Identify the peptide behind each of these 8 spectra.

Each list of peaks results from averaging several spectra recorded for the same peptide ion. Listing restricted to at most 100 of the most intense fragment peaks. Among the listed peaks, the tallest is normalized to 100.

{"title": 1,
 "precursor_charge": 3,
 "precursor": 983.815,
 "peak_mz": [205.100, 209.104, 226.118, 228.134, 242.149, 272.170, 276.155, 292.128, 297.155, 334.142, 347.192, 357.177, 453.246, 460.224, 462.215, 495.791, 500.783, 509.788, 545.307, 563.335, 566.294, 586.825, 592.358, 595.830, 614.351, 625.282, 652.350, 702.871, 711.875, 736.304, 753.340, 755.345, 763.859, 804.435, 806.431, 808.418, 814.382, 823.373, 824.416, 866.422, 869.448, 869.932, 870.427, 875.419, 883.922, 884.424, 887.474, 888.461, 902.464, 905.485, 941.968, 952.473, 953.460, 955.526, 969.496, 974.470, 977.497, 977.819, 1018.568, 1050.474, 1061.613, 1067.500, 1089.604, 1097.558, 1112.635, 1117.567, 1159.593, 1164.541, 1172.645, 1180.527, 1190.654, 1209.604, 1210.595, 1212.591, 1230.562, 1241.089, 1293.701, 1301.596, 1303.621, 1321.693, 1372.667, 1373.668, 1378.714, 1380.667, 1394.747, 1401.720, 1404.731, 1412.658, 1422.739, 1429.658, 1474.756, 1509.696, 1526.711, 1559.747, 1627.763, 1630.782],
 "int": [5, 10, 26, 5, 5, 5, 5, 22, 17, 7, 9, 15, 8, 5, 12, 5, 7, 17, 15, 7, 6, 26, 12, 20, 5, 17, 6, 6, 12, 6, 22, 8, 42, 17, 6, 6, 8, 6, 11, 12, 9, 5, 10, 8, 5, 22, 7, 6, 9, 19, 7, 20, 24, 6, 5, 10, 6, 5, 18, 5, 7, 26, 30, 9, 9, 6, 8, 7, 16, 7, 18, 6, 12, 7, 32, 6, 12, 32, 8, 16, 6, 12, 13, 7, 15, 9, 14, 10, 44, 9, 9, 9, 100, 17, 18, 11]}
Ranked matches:
#1 GAPRPLPDTLATMTPQ[Deamidated]AYNSIQYDAEK (90%)
#2 GAPRPLPDTLATMTPQAYN[Deamidated]SIQYDAEK (5%)
Same sequence; the site is what is uncertain.
Molecular formula: C129H201N33O44S; Calculated monoisotopic mass: 2948.4226 Da; Residues whose order the peaks leave open: G1-P3, R4-L6, P7-D8, P15-Q16, E26-K27
Ions assigned for the first candidate: y2 276.16; y3 347.19; y4 462.22; y5 625.28; y6 753.34; y7 866.42; y8 953.46; y9 1067.50; y10 1230.56; y11 1301.60; b3 226.12; b6 592.36; b8 804.44; b9 905.49; b9++ 453.25; b10 1018.57; b10++ 509.79; b11 1089.60; b11++ 545.31; b12 1190.65; b12++ 595.83; b13 1321.69; b14 1422.74; b14++ 711.88; b18++ 941.97; y9-NH3 1050.47; y13-H2O 1509.70; y13-H2O++ 755.35; b9-H2O 887.47; b9-NH3 888.46; b10-H2O++ 500.78; b12-H2O 1172.65; b12-H2O++ 586.83; b13-H2O++ 652.35; b14-H2O 1404.73; b14-H2O++ 702.87; a11 1061.61; a13 1293.70; a14 1394.75; precursor-H2O+++ 977.82; internal-IQ 242.15; internal-QY 292.13; internal-TMT 334.14

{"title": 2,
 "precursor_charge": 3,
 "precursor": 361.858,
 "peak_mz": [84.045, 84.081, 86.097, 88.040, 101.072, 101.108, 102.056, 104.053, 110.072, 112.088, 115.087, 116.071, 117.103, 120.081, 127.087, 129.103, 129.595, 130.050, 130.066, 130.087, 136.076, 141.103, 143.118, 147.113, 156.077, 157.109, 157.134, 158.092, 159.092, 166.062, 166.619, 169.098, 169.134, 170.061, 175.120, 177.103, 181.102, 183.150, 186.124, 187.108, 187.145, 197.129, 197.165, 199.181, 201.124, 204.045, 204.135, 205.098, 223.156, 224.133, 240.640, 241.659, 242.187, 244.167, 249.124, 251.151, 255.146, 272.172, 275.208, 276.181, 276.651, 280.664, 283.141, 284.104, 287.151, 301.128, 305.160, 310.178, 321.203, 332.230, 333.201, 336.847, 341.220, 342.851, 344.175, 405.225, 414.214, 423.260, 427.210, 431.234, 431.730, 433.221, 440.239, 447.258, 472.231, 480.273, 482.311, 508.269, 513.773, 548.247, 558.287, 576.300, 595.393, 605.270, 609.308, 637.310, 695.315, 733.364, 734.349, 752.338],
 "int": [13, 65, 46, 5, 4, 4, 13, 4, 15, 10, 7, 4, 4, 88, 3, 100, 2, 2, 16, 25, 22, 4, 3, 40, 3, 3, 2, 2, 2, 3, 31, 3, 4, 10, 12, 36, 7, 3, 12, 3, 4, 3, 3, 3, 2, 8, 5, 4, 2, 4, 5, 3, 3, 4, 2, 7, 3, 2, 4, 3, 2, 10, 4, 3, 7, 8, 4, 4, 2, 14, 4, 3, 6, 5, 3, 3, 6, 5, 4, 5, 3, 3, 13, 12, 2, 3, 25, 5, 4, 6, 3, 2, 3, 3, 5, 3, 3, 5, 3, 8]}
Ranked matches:
#1 GFRFEDGKK (99%)
Molecular formula: C49H74N14O14; Calculated monoisotopic mass: 1082.5509 Da; Residues whose order the peaks leave open: none
Ions assigned: y1 147.11; y2 275.21; y3 332.23; y3++ 166.62; y4 447.26; y4++ 224.13; y5 576.30; y7++ 440.24; y8++ 513.77; y8+++ 342.85; b2 205.10; b3++ 181.10; b4 508.27; b5 637.31; b6 752.34; y1-H2O 129.10; y1-NH3 130.09; y2-NH3++ 129.60; y5-H2O 558.29; y7-H2O++ 431.23; y7-NH3++ 431.73; b3-NH3 344.18; a2 177.10; a3 333.20; a4 480.27; a5 609.31; internal-RFE 433.22; internal-RFED 548.25; imm. E-H2O 84.05; imm. K-NH3 84.08; imm. D 88.04; imm. K 101.11; imm. E 102.06; imm. R-NH3 112.09; imm. F 120.08

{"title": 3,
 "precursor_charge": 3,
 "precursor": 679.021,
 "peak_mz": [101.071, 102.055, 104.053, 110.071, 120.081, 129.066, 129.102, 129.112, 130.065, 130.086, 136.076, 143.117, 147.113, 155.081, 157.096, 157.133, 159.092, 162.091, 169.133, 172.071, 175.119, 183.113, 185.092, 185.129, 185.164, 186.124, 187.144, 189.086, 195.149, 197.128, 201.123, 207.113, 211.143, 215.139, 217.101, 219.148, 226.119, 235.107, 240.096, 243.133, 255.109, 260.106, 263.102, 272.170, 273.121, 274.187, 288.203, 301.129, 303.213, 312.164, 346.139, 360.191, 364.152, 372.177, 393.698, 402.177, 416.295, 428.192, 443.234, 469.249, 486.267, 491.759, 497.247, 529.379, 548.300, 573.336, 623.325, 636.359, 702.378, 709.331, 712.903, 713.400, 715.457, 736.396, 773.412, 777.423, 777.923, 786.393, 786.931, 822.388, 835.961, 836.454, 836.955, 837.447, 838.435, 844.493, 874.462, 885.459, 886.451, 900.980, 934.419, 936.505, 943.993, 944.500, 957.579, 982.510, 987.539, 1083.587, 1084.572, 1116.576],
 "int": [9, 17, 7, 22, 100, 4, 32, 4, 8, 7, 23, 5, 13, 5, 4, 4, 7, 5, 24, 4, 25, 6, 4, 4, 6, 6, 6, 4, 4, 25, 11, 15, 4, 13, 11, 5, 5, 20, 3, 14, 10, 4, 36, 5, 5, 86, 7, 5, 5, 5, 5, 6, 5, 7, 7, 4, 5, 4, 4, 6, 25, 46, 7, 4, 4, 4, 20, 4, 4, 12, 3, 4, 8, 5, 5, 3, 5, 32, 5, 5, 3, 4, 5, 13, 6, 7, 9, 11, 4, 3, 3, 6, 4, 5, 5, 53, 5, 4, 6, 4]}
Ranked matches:
#1 FSEVEQN[Deamidated]DKLEWLIRK (99%)
Molecular formula: C92H143N23O29; Calculated monoisotopic mass: 2034.0422 Da; Residues whose order the peaks leave open: E5-K9
Ions assigned: y1 147.11; y2 303.21; y3 416.30; y4 529.38; y5 715.46; y6 844.49; y7 957.58; y12++ 786.93; y13++ 836.45; y14++ 900.98; y15++ 944.50; b2 235.11; b3 364.15; y1-H2O 129.10; y1-NH3 130.09; y11-H2O++ 713.40; y12-H2O++ 777.92; b2-H2O 217.10; b3-H2O 346.14; a2 207.11; imm. Q 101.07; imm. E 102.06; imm. F 120.08; imm. R 129.11; imm. W 159.09; y13++ iso1 836.96

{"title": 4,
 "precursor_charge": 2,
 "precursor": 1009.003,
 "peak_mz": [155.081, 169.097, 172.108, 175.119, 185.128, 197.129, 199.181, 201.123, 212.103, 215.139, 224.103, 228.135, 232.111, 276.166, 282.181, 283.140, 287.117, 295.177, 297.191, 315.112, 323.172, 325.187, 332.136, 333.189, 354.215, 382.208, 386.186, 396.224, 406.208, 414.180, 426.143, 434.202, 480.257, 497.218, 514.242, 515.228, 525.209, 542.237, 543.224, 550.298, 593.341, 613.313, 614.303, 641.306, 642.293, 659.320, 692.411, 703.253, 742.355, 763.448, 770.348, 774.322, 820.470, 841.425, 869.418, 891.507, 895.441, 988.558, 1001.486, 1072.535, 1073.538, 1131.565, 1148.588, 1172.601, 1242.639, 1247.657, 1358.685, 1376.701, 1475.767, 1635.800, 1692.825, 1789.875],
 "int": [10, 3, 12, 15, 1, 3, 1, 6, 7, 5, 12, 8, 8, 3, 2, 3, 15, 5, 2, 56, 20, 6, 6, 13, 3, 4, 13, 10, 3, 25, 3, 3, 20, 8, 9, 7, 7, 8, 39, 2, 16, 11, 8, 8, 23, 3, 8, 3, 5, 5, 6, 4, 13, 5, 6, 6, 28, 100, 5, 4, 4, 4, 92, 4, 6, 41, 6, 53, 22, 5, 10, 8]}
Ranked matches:
#1 GGLPGC[Carbamidomethyl]VEVC[Carbamidomethyl]PAGAVIFGTR (99%)
Molecular formula: C87H141N25O26S2; Calculated monoisotopic mass: 2015.9921 Da; Residues whose order the peaks leave open: G1-L3
Ions assigned: y1 175.12; y2 276.17; y3 333.19; y4 480.26; y5 593.34; y6 692.41; y7 763.45; y8 820.47; y9 891.51; y10 988.56; y11 1148.59; y12 1247.66; y13 1376.70; y14 1475.77; y15 1635.80; y16 1692.83; y17 1789.88; y17++ 895.44; b3 228.14; b4 325.19; b5 382.21; b6 542.24; b7 641.31; b8 770.35; b9 869.42; y11-NH3 1131.57; y13-H2O 1358.69; a4 297.19; a5 354.22; a6 514.24; a7 613.31; a8 742.36; a9 841.43; internal-PG 155.08; internal-PA 169.10; internal-PGC[Carbamidomethyl] 315.11; internal-PAGAV 396.22; internal-PGC[Carbamidomethyl]V 414.18; internal-PGC[Carbamidomethyl]VE 543.22; internal-PGC[Carbamidomethyl]VEV 642.29

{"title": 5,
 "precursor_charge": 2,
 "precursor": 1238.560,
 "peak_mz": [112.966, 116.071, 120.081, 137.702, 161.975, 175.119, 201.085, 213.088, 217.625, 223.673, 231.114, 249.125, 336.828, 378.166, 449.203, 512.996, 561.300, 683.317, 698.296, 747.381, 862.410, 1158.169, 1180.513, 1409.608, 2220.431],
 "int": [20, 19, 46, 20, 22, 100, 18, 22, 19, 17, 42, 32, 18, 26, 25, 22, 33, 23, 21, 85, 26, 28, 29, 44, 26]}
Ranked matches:
#1 FTEAQFETLTEWMDWSLADR (90%)
Molecular formula: C112H158N26O36S; Calculated monoisotopic mass: 2475.1053 Da; Residues whose order the peaks leave open: F1-T2, Q5-L9, T10-M13, S16-D19
Ions assigned: y1 175.12; y5 561.30; y6 747.38; y7 862.41; y11 1409.61; b2 249.13; b3 378.17; b4 449.20; b2-H2O 231.11; internal-EA 201.09; imm. F 120.08

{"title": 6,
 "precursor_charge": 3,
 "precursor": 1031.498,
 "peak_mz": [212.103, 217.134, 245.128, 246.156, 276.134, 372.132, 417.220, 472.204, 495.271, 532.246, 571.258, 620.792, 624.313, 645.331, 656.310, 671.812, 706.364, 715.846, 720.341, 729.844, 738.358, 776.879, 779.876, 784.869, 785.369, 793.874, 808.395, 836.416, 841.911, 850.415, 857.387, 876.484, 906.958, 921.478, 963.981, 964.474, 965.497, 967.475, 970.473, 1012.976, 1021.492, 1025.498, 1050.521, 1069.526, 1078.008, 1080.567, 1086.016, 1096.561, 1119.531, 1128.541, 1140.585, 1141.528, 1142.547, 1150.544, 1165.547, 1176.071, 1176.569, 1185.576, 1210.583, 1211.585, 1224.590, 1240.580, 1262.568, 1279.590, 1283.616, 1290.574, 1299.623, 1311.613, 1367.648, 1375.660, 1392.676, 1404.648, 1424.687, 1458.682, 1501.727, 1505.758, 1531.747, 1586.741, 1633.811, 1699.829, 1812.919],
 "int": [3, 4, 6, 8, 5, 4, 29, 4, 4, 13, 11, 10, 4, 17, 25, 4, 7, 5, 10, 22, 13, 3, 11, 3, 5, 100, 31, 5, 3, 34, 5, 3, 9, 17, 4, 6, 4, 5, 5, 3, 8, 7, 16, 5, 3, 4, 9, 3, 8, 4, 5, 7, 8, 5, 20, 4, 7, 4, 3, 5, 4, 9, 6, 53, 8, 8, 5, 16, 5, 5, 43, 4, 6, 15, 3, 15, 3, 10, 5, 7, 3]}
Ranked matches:
#1 FPLHEMRDDVAFQIIN[Deamidated]DELYLDGNAR (99%)
Molecular formula: C137H206N36O44S; Calculated monoisotopic mass: 3091.4709 Da; Residues whose order the peaks leave open: F1-P2, L3-H4, M6-D9, G23-N24, A25-R26
Ions assigned: y2 246.16; y4 417.22; y5 532.25; y6 645.33; y7 808.40; y8 921.48; y9 1050.52; y10 1165.55; y24++ 1424.69; b2 245.13; b4 495.27; b5 624.31; b9++ 571.26; b10 1240.58; b10++ 620.79; b11 1311.61; b11++ 656.31; b12 1458.68; b12++ 729.84; b13 1586.74; b13++ 793.87; b14 1699.83; b14++ 850.42; b15 1812.92; b15++ 906.96; b16++ 964.47; b20++ 1224.59; y11-H2O 1262.57; y12-H2O 1375.66; b13-H2O++ 784.87; b14-NH3++ 841.91; b17-H2O++ 1012.98; a2 217.13; a11 1283.62; precursor-H2O+++ 1025.50; internal-FQ 276.13; b13-H2O++ iso1 785.37

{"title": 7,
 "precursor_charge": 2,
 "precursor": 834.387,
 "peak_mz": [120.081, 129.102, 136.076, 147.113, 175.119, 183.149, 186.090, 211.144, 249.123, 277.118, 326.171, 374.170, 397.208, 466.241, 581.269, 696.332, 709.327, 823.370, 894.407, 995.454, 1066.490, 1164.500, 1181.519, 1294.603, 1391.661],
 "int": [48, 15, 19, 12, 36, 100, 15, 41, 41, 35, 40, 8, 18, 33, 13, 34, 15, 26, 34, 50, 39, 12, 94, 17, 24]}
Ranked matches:
#1 FEPLN[Deamidated]ATANQDYQR (99%)
Molecular formula: C72H106N20O26; Calculated monoisotopic mass: 1666.7587 Da; Residues whose order the peaks leave open: F1-E2, Y12-Q13
Ions assigned: y1 175.12; y3 466.24; y4 581.27; y5 709.33; y6 823.37; y7 894.41; y8 995.45; y9 1066.49; y10 1181.52; y11 1294.60; y12 1391.66; y12++ 696.33; b2 277.12; b3 374.17; y10-NH3 1164.50; a2 249.12; internal-PL-CO 183.15; internal-AN 186.09; internal-PL 211.14; internal-PLN[Deamidated] 326.17; internal-PLN[Deamidated]A 397.21; imm. F 120.08; imm. Y 136.08

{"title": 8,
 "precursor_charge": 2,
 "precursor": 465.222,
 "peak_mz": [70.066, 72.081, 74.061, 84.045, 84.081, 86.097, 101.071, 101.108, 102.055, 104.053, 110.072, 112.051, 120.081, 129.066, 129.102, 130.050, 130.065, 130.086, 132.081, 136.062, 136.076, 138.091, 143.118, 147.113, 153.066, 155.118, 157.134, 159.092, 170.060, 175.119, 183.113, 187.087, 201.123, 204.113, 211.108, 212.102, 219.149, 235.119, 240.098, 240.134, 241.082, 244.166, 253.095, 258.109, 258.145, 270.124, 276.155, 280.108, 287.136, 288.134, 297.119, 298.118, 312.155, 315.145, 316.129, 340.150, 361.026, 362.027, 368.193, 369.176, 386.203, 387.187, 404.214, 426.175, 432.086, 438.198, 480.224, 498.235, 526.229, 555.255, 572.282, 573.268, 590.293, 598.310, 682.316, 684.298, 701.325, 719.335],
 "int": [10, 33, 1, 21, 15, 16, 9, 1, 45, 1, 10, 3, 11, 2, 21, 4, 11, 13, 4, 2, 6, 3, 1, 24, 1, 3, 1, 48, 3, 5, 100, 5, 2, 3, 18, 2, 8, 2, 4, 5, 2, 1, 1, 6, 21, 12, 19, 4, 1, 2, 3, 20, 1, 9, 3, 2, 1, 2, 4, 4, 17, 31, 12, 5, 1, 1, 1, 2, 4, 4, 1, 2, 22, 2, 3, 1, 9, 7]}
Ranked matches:
#1 E[Glu->pyro-Glu]VEWQEK (99%)
Molecular formula: C42H60N10O14; Calculated monoisotopic mass: 928.4290 Da; Residues whose order the peaks leave open: E1-V2
Ions assigned: y1 147.11; y2 276.16; y3 404.21; y4 590.29; y5 719.34; b2 211.11; b3 340.15; b4 526.23; y1-H2O 129.10; y1-NH3 130.09; y2-H2O 258.15; y3-H2O 386.20; y3-NH3 387.19; y4-H2O 572.28; y4-NH3 573.27; y4-NH3++ 287.14; y5-H2O 701.33; a1 84.05; a2 183.11; a3 312.16; a4 498.24; internal-QE-H2O 240.10; internal-QE 258.11; internal-EW-CO 288.13; internal-EW-H2O 298.12; internal-WQ 315.15; internal-EW 316.13; imm. V 72.08; imm. K-NH3 84.08; imm. Q 101.07; imm. K 101.11; imm. E 102.06; imm. W 159.09

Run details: In terms of species, the sample is from Escherichia coli. The spectra were recorded with HCD fragmentation.